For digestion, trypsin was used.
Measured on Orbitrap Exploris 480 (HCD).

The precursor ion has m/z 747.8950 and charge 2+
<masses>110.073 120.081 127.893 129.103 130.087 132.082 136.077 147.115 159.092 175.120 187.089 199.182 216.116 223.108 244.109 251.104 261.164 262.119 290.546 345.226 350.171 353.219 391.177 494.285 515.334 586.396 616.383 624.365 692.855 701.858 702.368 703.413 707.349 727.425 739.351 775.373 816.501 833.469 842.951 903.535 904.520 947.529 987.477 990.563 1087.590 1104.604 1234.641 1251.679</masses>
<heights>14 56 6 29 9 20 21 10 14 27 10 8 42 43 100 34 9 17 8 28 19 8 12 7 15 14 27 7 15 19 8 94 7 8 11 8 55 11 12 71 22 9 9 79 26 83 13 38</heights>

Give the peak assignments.
120.081 -> imm F, 159.092 -> imm W, 175.120 -> y1, 216.116 -> a2, 244.109 -> b2, 262.119 -> internal FN, 345.226 -> y3, 391.177 -> b3, 515.334 -> y5, 616.383 -> y6, 703.413 -> y7, 816.501 -> y8, 903.535 -> y9, 990.563 -> y10, 1087.590 -> y11-NH3, 1104.604 -> y11, 1234.641 -> y12-NH3, 1251.679 -> y12

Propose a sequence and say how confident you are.
GWFNSSLSTAVAVR (confidence 99%)

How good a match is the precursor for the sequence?
By calculation the m/z is 747.8886, which means an error of +8.5 ppm.

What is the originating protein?
Isoleucine--tRNA ligase (ileS, A0A6N7ISR1, Desulfofundulus thermobenzoicus), residues 562 to 575; number of other genes with the same peptide: 1.

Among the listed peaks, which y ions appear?
y1, y3, y5, y6, y7, y8, y9, y10, y11 and y12.